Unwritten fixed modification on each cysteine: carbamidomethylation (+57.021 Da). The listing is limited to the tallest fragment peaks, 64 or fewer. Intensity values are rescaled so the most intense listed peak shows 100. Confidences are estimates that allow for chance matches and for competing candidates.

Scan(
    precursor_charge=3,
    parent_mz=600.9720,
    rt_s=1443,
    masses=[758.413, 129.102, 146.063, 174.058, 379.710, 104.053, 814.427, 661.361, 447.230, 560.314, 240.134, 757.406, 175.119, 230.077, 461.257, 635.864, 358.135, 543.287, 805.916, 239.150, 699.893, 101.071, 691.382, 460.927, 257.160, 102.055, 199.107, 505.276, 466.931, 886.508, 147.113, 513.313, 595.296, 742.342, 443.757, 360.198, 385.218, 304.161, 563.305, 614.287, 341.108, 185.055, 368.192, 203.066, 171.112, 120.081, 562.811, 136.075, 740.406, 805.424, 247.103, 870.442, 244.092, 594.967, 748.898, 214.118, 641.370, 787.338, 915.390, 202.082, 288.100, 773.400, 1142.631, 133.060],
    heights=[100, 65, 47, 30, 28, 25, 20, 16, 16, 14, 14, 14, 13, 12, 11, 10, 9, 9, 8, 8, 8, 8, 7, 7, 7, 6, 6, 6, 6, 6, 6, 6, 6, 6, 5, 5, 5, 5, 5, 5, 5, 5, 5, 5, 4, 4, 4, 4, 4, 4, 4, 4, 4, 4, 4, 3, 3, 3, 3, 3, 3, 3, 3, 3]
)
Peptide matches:
* (carb)-MNNQKQQKPTLSGQR - strong, 90%
Formula: C72H125N27O25S; Calculated monoisotopic mass: 1799.9061 Da; Mass error: -6.6 ppm; Bond coverage: 10 of 14; Protein's organism: Homo sapiens; Measured neutral mass: 1799.894 Da; Residues the ladder does not order: M1-N3, G13-Q14
Explained peaks: 101.071 immonium Q | 104.053 immonium M | 171.112 internal PT-CO | 175.119 y(1) | 199.107 internal PT | 257.160 internal QK | 360.198 y(3) | 379.710 y(7)^2+ | 385.218 internal QKQ | 443.757 y(8)^2+ | 447.230 y(4) | 466.931 y(12)^3+ | 513.313 internal KQQK | 543.287 y(5)-NH3 | 560.314 y(5) | 562.811 y(10)-H2O^2+ | 563.305 y(10)-NH3^2+ | 594.967 precursor-H2O^3+ | 595.296 precursor-NH3^3+ | 635.864 y(11)^2+ | 661.361 y(6) | 691.382 y(12)-NH3^2+ | 699.893 y(12)^2+ | 740.406 y(7)-H2O | 758.413 y(7) | 805.424 y(14)-NH3^2+ | 886.508 y(8) | 1142.631 y(10)

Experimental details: The sample material stems from Homo sapiens. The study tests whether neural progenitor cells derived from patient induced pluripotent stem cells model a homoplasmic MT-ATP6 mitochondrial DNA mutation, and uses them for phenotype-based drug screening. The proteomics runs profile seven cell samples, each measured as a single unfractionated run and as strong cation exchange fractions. Experimental condition: method: strong cation exchange fractionation; extract: strong cation exchange peptide fraction; fraction: SCX fraction 3. The digesting enzyme was trypsin. Fragmented using HCD.